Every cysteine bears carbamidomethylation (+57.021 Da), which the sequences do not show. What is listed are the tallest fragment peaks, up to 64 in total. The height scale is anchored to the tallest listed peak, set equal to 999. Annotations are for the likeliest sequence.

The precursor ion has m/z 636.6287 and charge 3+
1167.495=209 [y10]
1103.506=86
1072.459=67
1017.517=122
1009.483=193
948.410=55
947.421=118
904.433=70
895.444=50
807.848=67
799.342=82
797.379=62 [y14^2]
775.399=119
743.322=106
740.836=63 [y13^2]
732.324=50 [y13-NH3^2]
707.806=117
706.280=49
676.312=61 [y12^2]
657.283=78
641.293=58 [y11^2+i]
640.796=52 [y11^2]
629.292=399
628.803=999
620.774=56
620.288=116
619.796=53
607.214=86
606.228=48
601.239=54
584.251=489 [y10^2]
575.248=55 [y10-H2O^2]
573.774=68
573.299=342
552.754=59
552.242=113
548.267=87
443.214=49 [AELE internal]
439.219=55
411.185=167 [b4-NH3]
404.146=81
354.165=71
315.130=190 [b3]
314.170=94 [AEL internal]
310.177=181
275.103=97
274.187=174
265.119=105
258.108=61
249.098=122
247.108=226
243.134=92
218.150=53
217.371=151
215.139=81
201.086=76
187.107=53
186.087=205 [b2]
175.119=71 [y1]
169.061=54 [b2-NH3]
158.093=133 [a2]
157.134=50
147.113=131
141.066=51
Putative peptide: NAELEAIPNSGM(ox)DHTHR, probability 0.90
Modified residues: oxidation on M12
Elemental formula: C77H122N26O29S
Theoretical neutral mass: 1906.8592 Da
Precursor mass error: +2.7 ppm
Species: Bos taurus
Precursor neutral mass: 1906.864 Da

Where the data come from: Organism: Bos taurus. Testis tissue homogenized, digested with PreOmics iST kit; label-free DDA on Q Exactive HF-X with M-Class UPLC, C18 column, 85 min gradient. Conditions of this sample: material: testes parenchyma. The digest was prepared with trypsin. Fragmentation was done with HCD.